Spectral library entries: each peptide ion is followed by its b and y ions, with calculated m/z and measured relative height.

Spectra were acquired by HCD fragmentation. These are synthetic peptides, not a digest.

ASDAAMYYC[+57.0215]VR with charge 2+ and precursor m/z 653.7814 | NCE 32
159.076	14	b2
175.119	13	y1
274.103	52	b3
274.187	5	y2
345.140	28	b4
416.178	18	b5
434.218	15	y3
547.218	3	b6
597.281	54	y4
760.345	86	y5
891.385	100	y6
962.422	65	y7
1033.459	19	y8
1148.486	17	y9

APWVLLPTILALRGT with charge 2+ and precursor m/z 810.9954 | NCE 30
120.066	1	y1
169.097	9	b2
355.176	23	b3
454.245	18	b4
567.329	22	b5
630.393	4	y6
680.413	11	b6
844.525	3	y8
941.578	100	y9
1054.662	27	y10
1167.746	27	y11
1266.814	11	y12
1452.894	6	y13

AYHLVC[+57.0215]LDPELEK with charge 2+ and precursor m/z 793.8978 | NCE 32
147.113	11	y1
235.108	1	b2
276.155	10	y2
372.167	94	b3
389.239	17	y3
485.251	38	b4
486.734	2	b8^2
502.242	1	y8^2
518.282	3	y4
535.260	1	b9^2
584.319	21	b5
599.782	1	b10^2
615.335	100	y5
676.848	23	y11^2
730.362	9	y6
744.350	8	b6
758.379	1	y12^2
843.446	6	y7
972.461	24	b8
1003.477	24	y8
1069.514	1	b9
1102.545	37	y9
1198.556	7	b10
1215.629	21	y10
1311.640	2	b11
1352.688	3	y11
1440.683	1	b12

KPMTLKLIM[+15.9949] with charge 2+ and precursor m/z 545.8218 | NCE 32
166.053	100	y1
226.155	19	b2
279.137	40	y2
357.195	11	b3
392.221	10	y3
406.757	13	b7^2
458.243	6	b4
463.299	19	b8^2
481.774	65	y8^2
520.316	25	y4
571.327	42	b5
633.400	15	y5
699.422	18	b6
734.448	51	y6
812.506	36	b7
865.489	49	y7
925.590	28	b8
962.541	96	y8

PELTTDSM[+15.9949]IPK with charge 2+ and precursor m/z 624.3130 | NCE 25
147.113	5	y1
227.103	100	b2
244.166	53	y2
340.187	48	b3
357.250	3	y3
441.234	14	b4
454.723	1	y8^2
504.285	3	y4
511.265	2	y9^2
542.282	2	b5
591.317	17	y5
657.309	10	b6
706.344	13	y6
807.392	27	y7
891.376	5	b8
908.439	52	y8
1004.461	15	b9
1021.523	58	y9
1150.566	16	y10

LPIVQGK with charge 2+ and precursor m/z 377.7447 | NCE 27
147.113	13	y1
211.144	41	b2
324.228	15	b3
431.261	27	y4
544.345	100	y5
641.398	2	y6

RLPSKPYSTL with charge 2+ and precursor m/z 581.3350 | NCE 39
132.102	34	y1
233.150	21	y2
270.192	25	b2
320.182	5	y3
340.216	9	b6^2
421.748	7	b7^2
454.277	35	b4
580.298	16	y5
582.372	100	b5
842.488	12	b7
929.520	6	b8

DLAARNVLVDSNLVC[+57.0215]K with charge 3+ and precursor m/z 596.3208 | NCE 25
147.113	8	y1
229.118	23	b2
300.155	7	b3
307.143	20	y2
321.172	3	b6^2
360.689	2	y6^2
370.706	44	b7^2
406.212	16	y3
427.248	27	b8^2
467.737	10	y8^2
476.782	7	b9^2
519.296	9	y4
524.279	4	y9^2
534.296	4	b10^2
577.812	4	b11^2
633.339	13	y5
634.833	3	b12^2
641.337	15	b6
691.375	12	b13^2
708.885	4	y12^2
720.371	29	y6
740.405	78	b7
740.910	1	b14^2
744.404	23	y13^2
779.922	100	y14^2
835.398	99	y7
853.489	67	b8
934.466	85	y8
952.557	11	b9
1047.550	11	y9
1067.584	3	b10
1268.659	1	b12

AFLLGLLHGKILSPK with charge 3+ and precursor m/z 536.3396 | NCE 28
147.113	1	y1
219.113	34	b2
244.166	5	y2
279.186	1	y5^2
331.198	3	y3
332.197	20	b3
440.274	5	y8^2
444.282	1	y4
445.281	2	b4
496.816	4	y9^2
502.302	1	b5
553.358	4	y10^2
557.366	1	y5
581.869	65	y11^2
582.369	39	b11^2
615.386	1	b6
638.411	75	y12^2
638.911	52	b12^2
685.461	1	y6
694.953	100	y13^2
742.482	4	y7
768.487	5	y14^2
879.541	4	y8
992.625	1	y9
1162.731	1	y11
1163.730	1	b11

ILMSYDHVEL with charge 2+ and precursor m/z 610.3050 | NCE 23
132.102	13	y1
227.175	54	b2
358.216	4	b3
497.221	11	y8^2
544.758	4	b9^2
775.362	4	y6
862.394	33	y7
993.435	100	y8
1088.508	11	b9
1106.519	16	y9

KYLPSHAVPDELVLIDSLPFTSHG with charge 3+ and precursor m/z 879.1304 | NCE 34
213.098	30	y2
292.166	3	b2
300.130	23	y3
323.153	3	y6^2
363.700	3	b6^2
399.219	7	b7^2
401.178	21	y4
405.250	9	b3
448.753	5	b8^2
537.267	1	y10^2
548.246	6	y5
554.793	8	b10^2
589.334	3	b5
619.314	44	b11^2
645.299	100	y6
675.856	45	b12^2
725.390	26	b13^2
726.393	19	b6
758.383	9	y7
781.932	8	b14^2
797.430	9	b7
838.475	2	b15^2
845.415	14	y8
896.499	38	b8
960.442	25	y9
1073.526	15	y10
1186.610	10	y11
1237.621	5	b11
1350.705	4	b12
1449.774	3	b13